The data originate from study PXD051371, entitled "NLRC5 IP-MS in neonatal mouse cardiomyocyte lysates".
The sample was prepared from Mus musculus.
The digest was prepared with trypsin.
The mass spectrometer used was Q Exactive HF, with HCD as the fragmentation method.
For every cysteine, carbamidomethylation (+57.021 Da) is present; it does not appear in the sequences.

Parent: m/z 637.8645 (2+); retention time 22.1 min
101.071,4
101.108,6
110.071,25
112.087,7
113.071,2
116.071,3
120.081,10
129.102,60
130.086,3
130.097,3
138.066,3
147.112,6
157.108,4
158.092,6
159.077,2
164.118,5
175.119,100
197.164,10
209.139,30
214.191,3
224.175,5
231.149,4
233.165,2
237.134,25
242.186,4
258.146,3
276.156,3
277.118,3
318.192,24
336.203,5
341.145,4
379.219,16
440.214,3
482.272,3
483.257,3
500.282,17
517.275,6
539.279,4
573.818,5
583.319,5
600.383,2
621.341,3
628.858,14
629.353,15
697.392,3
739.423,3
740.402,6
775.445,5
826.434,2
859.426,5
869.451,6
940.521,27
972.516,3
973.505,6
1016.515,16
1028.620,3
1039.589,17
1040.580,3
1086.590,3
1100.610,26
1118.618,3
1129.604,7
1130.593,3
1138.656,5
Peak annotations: 175.119: y1 | 500.282: y4 | 379.219: y6++ | 517.275: y8++ | 573.818: y9++ | 242.186: b2 | 775.445: b6 | 1100.610: b9 | 157.108: y1-H2O | 158.092: y1-NH3 | 482.272: y4-H2O | 483.257: y4-NH3 | 739.423: y6-H2O | 740.402: y6-NH3 | 869.451: y7-NH3 | 1016.515: y8-NH3 | 1129.604: y9-NH3 | 224.175: b2-H2O | 101.108: a1 | 214.191: a2 | 628.858: precursor-H2O++ | 629.353: precursor-NH3++ | 277.118: FE internal | 112.087: imm. R-NH3 | 120.081: imm. F
Candidates:
  KLFETRPLDR (very high, 99%)
Molecular formula: C57H95N17O16
Error: +0.1 ppm
Matched intensity: 47%
Backbone bonds with an ion: 5 of 9
Source protein: Xin actin-binding repeat-containing protein 1 (Xirp1, O70373)
Species: Mus musculus
Neutral mass: 1273.714 Da
Residues the ladder does not order: F3-E4, T5-R6, P7-D9
Probably mixed in: HVVPNEVVVQR (2+, m/z 638.36): 237.134: b2 | 336.203: b3 | 600.383: y5 | 940.521: y8 | 1039.589: y9 | 1138.656: y10